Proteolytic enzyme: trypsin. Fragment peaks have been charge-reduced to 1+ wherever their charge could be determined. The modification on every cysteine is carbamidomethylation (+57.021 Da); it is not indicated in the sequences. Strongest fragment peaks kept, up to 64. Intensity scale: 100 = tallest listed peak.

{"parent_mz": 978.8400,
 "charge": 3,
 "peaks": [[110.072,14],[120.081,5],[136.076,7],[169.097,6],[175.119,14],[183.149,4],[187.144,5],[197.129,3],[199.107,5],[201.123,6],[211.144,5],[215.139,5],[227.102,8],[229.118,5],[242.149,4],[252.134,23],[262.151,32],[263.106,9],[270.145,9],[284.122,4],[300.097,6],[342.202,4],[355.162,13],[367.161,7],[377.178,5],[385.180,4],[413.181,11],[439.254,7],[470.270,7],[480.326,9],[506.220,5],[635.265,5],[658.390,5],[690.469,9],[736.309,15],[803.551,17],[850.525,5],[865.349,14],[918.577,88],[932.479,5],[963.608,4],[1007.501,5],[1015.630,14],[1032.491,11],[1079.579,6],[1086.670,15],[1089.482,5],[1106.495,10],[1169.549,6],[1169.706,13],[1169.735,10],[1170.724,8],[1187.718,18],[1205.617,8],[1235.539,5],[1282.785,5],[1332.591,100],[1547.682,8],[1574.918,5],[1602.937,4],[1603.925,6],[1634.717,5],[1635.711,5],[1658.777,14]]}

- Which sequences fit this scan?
  RPILPIIDPATISSQPEQLETEEDSR
Assignment confidence: 0.99
Other contenders: none found

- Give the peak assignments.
  PA internal at 169.10, y1 at 175.12, PI-CO internal at 183.15, TI-CO internal at 187.14, TI-H2O internal at 197.13, PE-CO internal at 199.11, IS internal at 201.12, PI internal at 211.14, TI internal at 215.14, PE internal at 227.10, ID internal at 229.12, QL internal at 242.15, PAT-H2O internal at 252.13, y2 at 262.15, PAT internal at 270.15, DPA internal at 284.12, IID internal at 342.20, QPE internal at 355.16, y3 at 377.18, PIID internal at 439.25, b4 at 480.33, y4 at 506.22, y5 at 635.27, b6 at 690.47, y6 at 736.31, b7 at 803.55, y7 at 865.35, b8 at 918.58, b9 at 1015.63, b10 at 1086.67, y9 at 1106.50, b11-H2O at 1169.71, b11 at 1187.72, y10 at 1235.54, b12-H2O at 1282.79, y11 at 1332.59, y13 at 1547.68, y14 at 1634.72, y14 M+1 at 1635.71